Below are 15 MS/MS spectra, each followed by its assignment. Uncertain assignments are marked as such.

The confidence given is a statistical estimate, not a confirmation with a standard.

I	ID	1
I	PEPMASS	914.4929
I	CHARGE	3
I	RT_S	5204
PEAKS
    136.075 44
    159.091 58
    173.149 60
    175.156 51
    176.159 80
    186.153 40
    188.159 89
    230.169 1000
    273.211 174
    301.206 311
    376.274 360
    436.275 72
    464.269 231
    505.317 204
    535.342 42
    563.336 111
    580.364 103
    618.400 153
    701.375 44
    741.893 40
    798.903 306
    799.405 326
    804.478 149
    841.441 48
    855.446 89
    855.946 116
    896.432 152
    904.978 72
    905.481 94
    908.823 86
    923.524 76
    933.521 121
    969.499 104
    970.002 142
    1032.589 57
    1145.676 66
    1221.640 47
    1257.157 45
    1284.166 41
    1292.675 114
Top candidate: (tmt)-AYVW(diox)DNNK(tmt)DLVEWLEK(tmt) [0.90]
Explained intensity: 86%
Measured neutral mass: 2740.457 Da
Fragment ions:
376.274  y1
505.317  y2
618.400  y3
804.478  y4
933.521  y5
1032.589  y6
1145.676  y7
923.524  y11 2+
301.206  b1
464.269  b2
563.336  b3
896.432  b5
798.903  b9 2+
855.446  b10 2+
904.978  b11 2+
969.499  b12 2+
273.211  a1
436.275  a2
535.342  a3
908.823  p-NH3 3+
701.375  int(DNNK(tmt))
136.075  immonium Y
159.091  immonium W
230.169  tag ion
799.405  b9 2+ isotope
855.946  b10 2+ isotope
905.481  b11 2+ isotope
970.002  b12 2+ isotope

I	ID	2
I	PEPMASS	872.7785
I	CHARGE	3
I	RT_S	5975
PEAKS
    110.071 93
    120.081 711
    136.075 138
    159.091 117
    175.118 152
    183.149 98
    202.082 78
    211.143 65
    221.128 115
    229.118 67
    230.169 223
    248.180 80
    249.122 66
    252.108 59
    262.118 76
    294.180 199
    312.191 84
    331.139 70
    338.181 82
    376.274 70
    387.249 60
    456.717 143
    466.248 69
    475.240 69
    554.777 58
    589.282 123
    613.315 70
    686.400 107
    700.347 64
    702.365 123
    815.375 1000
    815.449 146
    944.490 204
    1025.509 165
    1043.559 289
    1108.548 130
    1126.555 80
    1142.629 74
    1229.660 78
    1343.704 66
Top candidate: unassigned
Measured neutral mass: 2615.314 Da

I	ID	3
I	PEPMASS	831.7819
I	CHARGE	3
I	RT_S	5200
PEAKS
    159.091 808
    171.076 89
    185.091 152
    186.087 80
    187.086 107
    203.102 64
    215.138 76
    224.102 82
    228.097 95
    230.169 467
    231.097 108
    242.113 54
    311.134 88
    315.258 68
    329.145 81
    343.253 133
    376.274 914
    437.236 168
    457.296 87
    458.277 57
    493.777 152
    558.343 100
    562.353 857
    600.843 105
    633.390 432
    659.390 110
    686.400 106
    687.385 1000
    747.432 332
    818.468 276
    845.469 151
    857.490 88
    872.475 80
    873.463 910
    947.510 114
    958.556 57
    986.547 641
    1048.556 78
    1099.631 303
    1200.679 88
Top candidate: (tmt)-INTQ(deam)WLLTSGTTEANAWK(tmt) [0.90]; or (tmt)-IN(deam)TQWLLTSGTTEANAWK(tmt) [0.05]
Explained intensity: 86%
Measured neutral mass: 2492.324 Da
Fragment ions, assuming the first:
376.274  y1
562.353  y2
633.390  y3
747.432  y4
818.468  y5
947.510  y6
1048.556  y7
343.253  b1
457.296  b2
558.343  b3
687.385  b4
873.463  b5
986.547  b6
1099.631  b7
1200.679  b8
315.258  a1
659.390  a4
845.469  a5
958.556  a6
185.091  int(TT-H2O)
186.087  int(AN)
203.102  int(TT)
215.138  int(LT)
231.097  int(TQ(deam))
159.091  immonium W
230.169  tag ion

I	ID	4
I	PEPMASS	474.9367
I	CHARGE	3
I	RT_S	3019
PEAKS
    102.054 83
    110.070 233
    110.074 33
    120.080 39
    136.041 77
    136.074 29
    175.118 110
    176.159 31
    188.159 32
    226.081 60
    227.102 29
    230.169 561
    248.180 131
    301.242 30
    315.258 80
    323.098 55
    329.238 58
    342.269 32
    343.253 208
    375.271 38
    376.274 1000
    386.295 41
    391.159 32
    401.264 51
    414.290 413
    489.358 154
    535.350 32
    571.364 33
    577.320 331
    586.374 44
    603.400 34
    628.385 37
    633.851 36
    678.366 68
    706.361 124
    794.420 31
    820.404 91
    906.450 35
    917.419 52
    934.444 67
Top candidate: (tmt)-LAM(diox)ENNIK(tmt) [0.90]
Explained intensity: 73%
Measured neutral mass: 1421.788 Da
Fragment ions:
376.274  y1
489.358  y2
603.400  y3
343.253  b1
414.290  b2
577.320  b3
706.361  b4
820.404  b5
934.444  b6
586.374  y3-NH3
917.419  b6-NH3
315.258  a1
386.295  a2
678.366  a4
906.450  a6
102.054  immonium E
230.169  tag ion

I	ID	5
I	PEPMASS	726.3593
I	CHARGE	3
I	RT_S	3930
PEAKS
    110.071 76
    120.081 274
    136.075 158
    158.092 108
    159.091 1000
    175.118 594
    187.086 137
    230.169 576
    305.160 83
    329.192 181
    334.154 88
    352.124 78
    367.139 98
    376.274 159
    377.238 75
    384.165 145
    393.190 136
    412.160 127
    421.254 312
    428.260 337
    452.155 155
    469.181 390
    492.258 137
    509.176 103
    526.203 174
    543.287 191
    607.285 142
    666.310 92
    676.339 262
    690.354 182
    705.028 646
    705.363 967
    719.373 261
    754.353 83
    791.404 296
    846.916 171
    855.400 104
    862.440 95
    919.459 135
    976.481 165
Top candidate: (tmt)-FC(cam)EVAK(tmt)EN(deam)GM(ox)DVFR [0.55]
Measured neutral mass: 2176.056 Da
Fragment ions:
175.118  y1
421.254  y3
377.238  b1
666.310  b3
719.373  b8 2+
158.092  y1-NH3
305.160  y2-NH3
676.339  y6-CH4SO
705.028  p-CH4SO 3+
120.081  immonium F
230.169  tag ion
705.363  p-CH4SO 3+ isotope

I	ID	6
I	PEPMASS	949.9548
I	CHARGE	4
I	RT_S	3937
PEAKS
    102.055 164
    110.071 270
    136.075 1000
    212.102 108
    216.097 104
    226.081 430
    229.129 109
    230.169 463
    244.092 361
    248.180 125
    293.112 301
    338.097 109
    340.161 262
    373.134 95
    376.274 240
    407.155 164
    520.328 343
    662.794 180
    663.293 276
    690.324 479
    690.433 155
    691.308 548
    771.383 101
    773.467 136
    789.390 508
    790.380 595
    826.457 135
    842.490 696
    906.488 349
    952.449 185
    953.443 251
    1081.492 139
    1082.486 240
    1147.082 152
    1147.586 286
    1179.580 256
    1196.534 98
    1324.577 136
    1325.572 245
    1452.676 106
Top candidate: (tmt)-SGN(deam)SDVYENEIPGGQYTNLHFQAHSMGLGSK(tmt) [0.70]; or (tmt)-SGNSDVYEN(deam)EIPGGQYTNLHFQAHSMGLGSK(tmt) [0.10]
Measured neutral mass: 3795.790 Da
Fragment ions, assuming the first:
376.274  y1
520.328  y3
690.433  y5
691.308  b5
790.380  b6
953.443  b7
1082.486  b8
1196.534  b9
1325.572  b10
212.102  int(PGG)
340.161  int(PGGQ)
373.134  int(ENE)
407.155  int(YEN)
102.055  immonium E
110.071  immonium H
136.075  immonium Y
230.169  tag ion

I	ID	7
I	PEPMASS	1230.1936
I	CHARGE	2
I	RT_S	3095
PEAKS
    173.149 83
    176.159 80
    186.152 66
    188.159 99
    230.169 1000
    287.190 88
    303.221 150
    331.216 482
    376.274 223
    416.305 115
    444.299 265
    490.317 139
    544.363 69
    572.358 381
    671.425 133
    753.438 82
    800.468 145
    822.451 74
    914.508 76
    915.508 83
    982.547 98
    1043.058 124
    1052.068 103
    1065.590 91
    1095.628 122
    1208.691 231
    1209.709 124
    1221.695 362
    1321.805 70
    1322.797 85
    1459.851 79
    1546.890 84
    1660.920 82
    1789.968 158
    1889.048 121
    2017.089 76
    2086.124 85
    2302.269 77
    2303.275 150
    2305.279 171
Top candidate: unassigned
Measured neutral mass: 2458.373 Da

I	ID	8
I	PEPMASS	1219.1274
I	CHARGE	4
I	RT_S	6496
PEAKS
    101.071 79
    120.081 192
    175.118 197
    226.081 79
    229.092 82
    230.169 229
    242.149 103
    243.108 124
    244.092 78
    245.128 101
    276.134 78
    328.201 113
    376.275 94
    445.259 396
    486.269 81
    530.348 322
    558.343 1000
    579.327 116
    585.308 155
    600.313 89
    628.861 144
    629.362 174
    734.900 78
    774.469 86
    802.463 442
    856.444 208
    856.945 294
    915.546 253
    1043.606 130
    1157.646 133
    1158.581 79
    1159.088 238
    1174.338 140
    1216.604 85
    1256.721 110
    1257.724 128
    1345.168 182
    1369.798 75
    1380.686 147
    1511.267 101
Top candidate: (tmt)-TNIPFLQNVLNNQQFLAGTVDTQ(deam)FIDENPELFQLRPAQNR [0.40]; or (tmt)-TNIPFLQNVLNNQQFLAGTVDTQFIDEN(deam)PELFQLRPAQNR [0.20]
Measured neutral mass: 4872.480 Da
Fragment ions, assuming the first:
175.118  y1
585.308  y5
734.900  y12 2+
856.444  y14 2+
1159.088  y19 2+
1345.168  y23 2+
1380.686  y24 2+
445.259  b2
558.343  b3
802.463  b5
915.546  b6
1043.606  b7
1157.646  b8
1256.721  b9
1369.798  b10
530.348  a3
774.469  a5
226.081  int(EN-H2O)
229.092  int(NN)
242.149  int(LQ)
243.108  int(QN)
244.092  int(EN)
245.128  int(PF)
276.134  int(QF)
486.269  int(PFLQ)
600.313  int(PFLQN)
101.071  immonium Q
120.081  immonium F
230.169  tag ion
856.945  y14 2+ isotope
1257.724  b9 isotope

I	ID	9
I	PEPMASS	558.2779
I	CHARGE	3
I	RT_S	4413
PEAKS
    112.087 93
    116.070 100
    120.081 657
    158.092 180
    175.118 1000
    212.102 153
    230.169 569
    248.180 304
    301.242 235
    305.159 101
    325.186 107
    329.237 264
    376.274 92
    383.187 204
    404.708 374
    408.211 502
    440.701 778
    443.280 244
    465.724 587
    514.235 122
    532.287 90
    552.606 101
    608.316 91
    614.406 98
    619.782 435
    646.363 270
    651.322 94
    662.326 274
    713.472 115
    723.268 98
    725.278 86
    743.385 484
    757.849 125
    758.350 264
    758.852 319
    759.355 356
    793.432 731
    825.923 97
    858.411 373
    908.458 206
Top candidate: (tmt)-VNNADDFPNLFR + a sodium ion in place of a proton (+21.982 Da) (site open) [0.90]
Measured neutral mass: 1671.812 Da
Fragment ions:
175.118  y1
646.363  y5
793.432  y6
465.724  y7 2+
329.237  b1
443.280  b2
743.385  b5
158.092  y1-NH3
305.159  y2-NH3
532.287  y4-NH3
514.235  y8-H2O 2+
301.242  a1
552.606  p-NH3 3+
212.102  int(PN)
325.186  int(PNL)
112.087  immonium R-NH3
120.081  immonium F
230.169  tag ion

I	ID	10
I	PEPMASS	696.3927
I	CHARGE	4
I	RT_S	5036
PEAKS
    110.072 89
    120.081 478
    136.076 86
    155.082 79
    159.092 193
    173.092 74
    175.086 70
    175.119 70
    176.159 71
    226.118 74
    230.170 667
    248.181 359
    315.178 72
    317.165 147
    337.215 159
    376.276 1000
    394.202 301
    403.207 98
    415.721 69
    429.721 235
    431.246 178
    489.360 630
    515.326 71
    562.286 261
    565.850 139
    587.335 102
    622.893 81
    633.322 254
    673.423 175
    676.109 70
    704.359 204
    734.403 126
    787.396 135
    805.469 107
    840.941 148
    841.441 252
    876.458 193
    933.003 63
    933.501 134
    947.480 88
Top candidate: (tmt)-SNMAATAAFNK(tmt)DALLNW(ox)LK(tmt) [0.75]
Measured neutral mass: 2781.542 Da
Fragment ions:
376.276  y1
489.360  y2
805.469  y4
431.246  b2
562.286  b3
633.322  b4
704.359  b5
947.480  b8
840.941  b12 2+
933.003  b14 2+
673.423  y3-H2O
787.396  b6-H2O
155.082  int(AT-H2O)
173.092  int(AT)
587.335  int(NK(tmt)D)
734.403  int(FNK(tmt)D)
120.081  immonium F
159.092  immonium W
230.170  tag ion
841.441  b12 2+ isotope
933.501  b14 2+ isotope

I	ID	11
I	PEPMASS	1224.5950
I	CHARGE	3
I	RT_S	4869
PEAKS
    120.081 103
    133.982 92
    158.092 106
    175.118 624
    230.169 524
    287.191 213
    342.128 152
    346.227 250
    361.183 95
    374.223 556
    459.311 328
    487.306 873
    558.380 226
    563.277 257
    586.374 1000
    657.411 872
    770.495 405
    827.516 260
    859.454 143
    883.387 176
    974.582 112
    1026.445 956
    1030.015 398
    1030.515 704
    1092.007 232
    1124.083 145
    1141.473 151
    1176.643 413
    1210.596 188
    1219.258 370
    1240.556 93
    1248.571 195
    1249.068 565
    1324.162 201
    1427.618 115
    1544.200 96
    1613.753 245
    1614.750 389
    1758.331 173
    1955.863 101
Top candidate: (tmt)-GSLVALGFSDGQEARPEDIGW(kyn)LNGYNETTGER [0.35]
Measured neutral mass: 3670.763 Da
Fragment ions:
175.118  y1
361.183  y3
563.277  y5
1026.445  y9
1613.753  y14
1248.571  y22 2+
287.191  b1
374.223  b2
487.306  b3
586.374  b4
657.411  b5
770.495  b6
827.516  b7
974.582  b8
1176.643  b10
859.454  b15 2+
1030.015  b18 2+
158.092  y1-NH3
346.227  a2
459.311  a3
558.380  a4
342.128  int(PED)
120.081  immonium F
230.169  tag ion
1030.515  b18 2+ isotope
1249.068  y22 2+ isotope
1614.750  y14 isotope

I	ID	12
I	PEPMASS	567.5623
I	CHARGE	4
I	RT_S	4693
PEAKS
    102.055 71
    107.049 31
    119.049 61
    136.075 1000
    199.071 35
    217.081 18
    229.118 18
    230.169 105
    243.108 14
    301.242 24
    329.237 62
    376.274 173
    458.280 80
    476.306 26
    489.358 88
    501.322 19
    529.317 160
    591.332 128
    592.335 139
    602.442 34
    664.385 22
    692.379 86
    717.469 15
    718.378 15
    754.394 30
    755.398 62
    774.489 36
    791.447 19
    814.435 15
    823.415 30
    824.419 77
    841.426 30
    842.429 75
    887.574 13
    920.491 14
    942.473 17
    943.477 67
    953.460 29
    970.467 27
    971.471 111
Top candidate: (tmt)-K(succ)AYVEANQM(ox)LGDLIK(tmt) [0.90]
Explained intensity: 64%
Measured neutral mass: 2266.220 Da
Fragment ions:
376.274  y1
489.358  y2
602.442  y3
717.469  y4
774.489  y5
887.574  y6
458.280  b1
529.317  b2
692.379  b3
791.447  b4
920.491  b5
501.322  a2
664.385  a3
229.118  int(VE)
243.108  int(NQ)
102.055  immonium E
136.075  immonium Y
230.169  tag ion

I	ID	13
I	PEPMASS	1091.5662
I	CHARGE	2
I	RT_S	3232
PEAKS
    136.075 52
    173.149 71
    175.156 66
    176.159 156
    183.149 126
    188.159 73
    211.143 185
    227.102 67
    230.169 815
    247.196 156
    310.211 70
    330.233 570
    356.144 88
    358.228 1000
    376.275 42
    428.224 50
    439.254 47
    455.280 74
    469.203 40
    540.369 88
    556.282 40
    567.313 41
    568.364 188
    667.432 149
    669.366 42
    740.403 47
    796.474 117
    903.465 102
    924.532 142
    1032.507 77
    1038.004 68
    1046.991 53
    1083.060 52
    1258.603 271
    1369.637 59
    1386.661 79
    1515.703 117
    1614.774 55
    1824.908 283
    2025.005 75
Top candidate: (tmt)-QPLVEQPEEYALQVN(-nh3)GR [0.65]; or (tmt)-QPLVEQPEEYALQ(-nh3)VNGR [0.05]
Measured neutral mass: 2181.118 Da
Fragment ions, assuming the first:
428.224  y4
556.282  y5
669.366  y6
740.403  y7
903.465  y8
1032.507  y9
1258.603  y11
1386.661  y12
1515.703  y13
1614.774  y14
1824.908  y16
358.228  b1
455.280  b2
568.364  b3
667.432  b4
796.474  b5
924.532  b6
1369.637  y12-NH3
330.233  a1
540.369  a3
1083.060  p-NH3 2+
183.149  int(PL-CO)
211.143  int(PL)
227.102  int(PE)
310.211  int(PLV)
356.144  int(PEE)
439.254  int(PLVE)
567.313  int(PLVEQ)
136.075  immonium Y
230.169  tag ion

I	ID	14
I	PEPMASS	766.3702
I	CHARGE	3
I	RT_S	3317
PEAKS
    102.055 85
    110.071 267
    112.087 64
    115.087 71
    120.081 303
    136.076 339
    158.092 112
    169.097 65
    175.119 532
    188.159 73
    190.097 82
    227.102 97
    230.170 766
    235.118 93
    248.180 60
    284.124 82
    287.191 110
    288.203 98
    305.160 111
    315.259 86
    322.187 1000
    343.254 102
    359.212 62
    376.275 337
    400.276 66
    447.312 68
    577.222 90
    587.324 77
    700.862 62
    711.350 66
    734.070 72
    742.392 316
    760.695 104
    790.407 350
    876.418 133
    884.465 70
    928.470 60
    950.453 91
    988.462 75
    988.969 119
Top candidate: (tmt)-GLHEFDSLRDPEVNDFR and a sodium ion in place of a proton (+21.982 Da), position not fixed by the fragments [0.40]
Measured neutral mass: 2296.089 Da
Fragment ions:
175.119  y1
322.187  y2
876.418  y7
287.191  b1
400.276  b2
950.453  b6
711.350  b10 2+
988.462  b15 2+
158.092  y1-NH3
305.160  y2-NH3
760.695  p-NH3 3+
227.102  int(PE)
102.055  immonium E
110.071  immonium H
112.087  immonium R-NH3
120.081  immonium F
230.170  tag ion
988.969  b15 2+ isotope

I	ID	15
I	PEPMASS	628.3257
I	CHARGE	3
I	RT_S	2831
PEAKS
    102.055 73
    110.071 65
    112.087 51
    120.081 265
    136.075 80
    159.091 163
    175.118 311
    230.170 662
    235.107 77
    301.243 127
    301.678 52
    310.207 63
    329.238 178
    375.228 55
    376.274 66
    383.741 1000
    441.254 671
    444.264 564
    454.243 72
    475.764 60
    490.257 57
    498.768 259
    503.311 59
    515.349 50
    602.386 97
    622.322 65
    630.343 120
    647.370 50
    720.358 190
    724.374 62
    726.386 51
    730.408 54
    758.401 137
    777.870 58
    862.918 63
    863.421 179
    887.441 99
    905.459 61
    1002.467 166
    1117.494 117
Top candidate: (tmt)-VDWQEN(deam)DFSK(tmt)R [0.99]
Explained intensity: 86%
Measured neutral mass: 1881.955 Da
Fragment ions:
175.118  y1
310.207  y3 2+
383.741  y4 2+
441.254  y5 2+
498.768  y6 2+
720.358  y9 2+
777.870  y10 2+
329.238  b1
444.264  b2
630.343  b3
758.401  b4
887.441  b5
1002.467  b6
1117.494  b7
515.349  y2-NH3
602.386  y3-NH3
375.228  y4-NH3 2+
490.257  y6-NH3 2+
301.243  a1
730.408  a4
622.322  p-H2O 3+
235.107  int(FS)
102.055  immonium E
112.087  immonium R-NH3
120.081  immonium F
159.091  immonium W
230.170  tag ion

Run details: Sample source (organism): Mus musculus. Affinity purification of biotin-tagged PI3K p110δ from primary mouse CD4+ T cells, compared with control purifications from BirA-only mice, identifies the p110δ interactome. Purifications from unstimulated and TCR-stimulated cells were compared, and the interactome of naïve CD4+ T cells was compared with that of IL-2-expanded T cell blasts. Three independent experiments were TMT10plex-labelled and pooled. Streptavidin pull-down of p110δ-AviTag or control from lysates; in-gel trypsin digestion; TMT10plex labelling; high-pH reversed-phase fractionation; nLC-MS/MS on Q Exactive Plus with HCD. Conditions of this sample: material: CD4+ T cell blasts; extract: streptavidin affinity purification; mixed: p110δ-AviTag vs control pull-down, unstimulated vs TCR-stimulated. Digestion: trypsin. Fragmentation: HCD; instrument: Q Exactive Plus.